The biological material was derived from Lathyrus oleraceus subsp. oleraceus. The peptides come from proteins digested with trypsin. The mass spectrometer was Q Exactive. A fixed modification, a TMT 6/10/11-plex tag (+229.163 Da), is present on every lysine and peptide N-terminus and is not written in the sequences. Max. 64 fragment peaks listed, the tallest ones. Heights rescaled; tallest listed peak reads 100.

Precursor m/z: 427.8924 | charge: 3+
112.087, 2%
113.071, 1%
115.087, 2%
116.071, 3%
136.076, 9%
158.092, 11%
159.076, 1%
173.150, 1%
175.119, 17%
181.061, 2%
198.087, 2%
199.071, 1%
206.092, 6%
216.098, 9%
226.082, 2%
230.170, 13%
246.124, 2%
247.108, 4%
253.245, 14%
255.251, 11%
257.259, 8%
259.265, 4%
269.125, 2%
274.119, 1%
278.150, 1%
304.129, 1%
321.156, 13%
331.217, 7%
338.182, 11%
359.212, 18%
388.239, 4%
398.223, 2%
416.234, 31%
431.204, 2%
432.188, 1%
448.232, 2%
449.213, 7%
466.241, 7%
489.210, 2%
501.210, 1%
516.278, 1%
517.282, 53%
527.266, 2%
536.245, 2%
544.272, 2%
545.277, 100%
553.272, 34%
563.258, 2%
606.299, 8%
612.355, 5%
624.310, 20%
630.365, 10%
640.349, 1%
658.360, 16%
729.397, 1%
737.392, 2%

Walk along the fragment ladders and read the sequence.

With a charge of 3+, the precursor at m/z 427.8924 amounts to 1280.655 Da as a neutral molecule.

From the C-terminus, the y series, with water plus one proton (19.018) as its origin:
y1 175.119: +156.101 = R
y2 338.182: +163.063 = Y
y3 466.241: +128.059 = Q
y4 553.272: +87.031 = S
y5 624.310: +71.038 = A
y6 737.392: +113.082 = L/I
Subtract the last y ion from the whole peptide (MH+): 544.27 = a gap (could be E + W, after taking off the terminal +229.16, in either order)

b ladder from the N-terminus, baseline proton = 1.007:
b1 359.212: +358.205 = E with the terminal +229.16
b2 416.234: +57.022 = G
b3 545.277: +129.043 = E
b4 658.360: +113.083 = L/I
b5 729.397: +71.037 = A

It matches EGELASQYR, which is 1280.656 Da by calculation. Caveat: nothing in these steps tells L from I.

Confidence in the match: very strong, 99%
Peak assignments: 545.277 [b3] | 517.282 [a3] | 553.272 [y4] | 416.234 [b2] | 624.310 [y5] | 359.212 [b1] | 175.119 [y1] | 658.360 [b4] | 230.170 [whole tag] | 321.156 [y2-NH3] | 338.182 [y2] | 158.092 [y1-NH3] | 630.365 [a4] | 216.098 [internal SQ] | 136.076 [immonium Y] | 606.299 [y5-H2O] | 466.241 [y3] | 331.217 [a1] | 449.213 [y3-NH3] | 388.239 [a2] | 536.245 [y4-NH3] | 527.266 [b3-H2O] | 398.223 [b2-H2O] | 448.232 [y3-H2O] | 737.392 [y6] | 198.087 [internal SQ-H2O] | 112.087 [immonium R-NH3] | 640.349 [b4-H2O] | 159.076 [internal AS] | 729.397 [b5]